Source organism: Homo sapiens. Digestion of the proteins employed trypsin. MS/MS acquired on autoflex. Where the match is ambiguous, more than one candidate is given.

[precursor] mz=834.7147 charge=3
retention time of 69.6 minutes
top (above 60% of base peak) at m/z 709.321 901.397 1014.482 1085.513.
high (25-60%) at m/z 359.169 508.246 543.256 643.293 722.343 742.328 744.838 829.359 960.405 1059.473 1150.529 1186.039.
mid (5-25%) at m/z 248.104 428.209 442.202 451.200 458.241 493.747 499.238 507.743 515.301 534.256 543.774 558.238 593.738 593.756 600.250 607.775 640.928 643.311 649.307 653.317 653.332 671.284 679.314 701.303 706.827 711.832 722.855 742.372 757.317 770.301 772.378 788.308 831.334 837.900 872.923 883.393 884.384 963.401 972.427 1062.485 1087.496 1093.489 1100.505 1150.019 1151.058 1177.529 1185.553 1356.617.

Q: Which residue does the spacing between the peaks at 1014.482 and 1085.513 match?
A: The peaks are 71.031 apart, matching alanine (A) with residue mass 71.037.

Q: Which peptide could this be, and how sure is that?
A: GGHFC(cam)GATLIAPNFVMSAAHC(cam)VAN
Confidence in the match: near certain

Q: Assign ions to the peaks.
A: internal-PNF at 359.169 | b9-H2O++ at 442.202 | b9++ at 451.200 | internal-PNFV at 458.241 | b10++ at 507.743 | b11-H2O++ at 534.256 | b11++ at 543.256 | y5+ at 600.250 | y6+ at 671.284 | y13++ at 709.321 | b14++ at 722.343 | y7+ at 742.328 | y14++ at 744.838 | b8-H2O+ at 770.301 | b8+ at 788.308 | y8+ at 829.359 | b9-H2O+ at 883.393 | b9+ at 901.397 | y9+ at 960.405 | b10+ at 1014.482 | y10+ at 1059.473 | b11+ at 1085.513 | b21++ at 1100.505 | b22++ at 1150.019 | b22++ isotope at 1150.529 | b23++ at 1185.553 | y22-NH3++ at 1186.039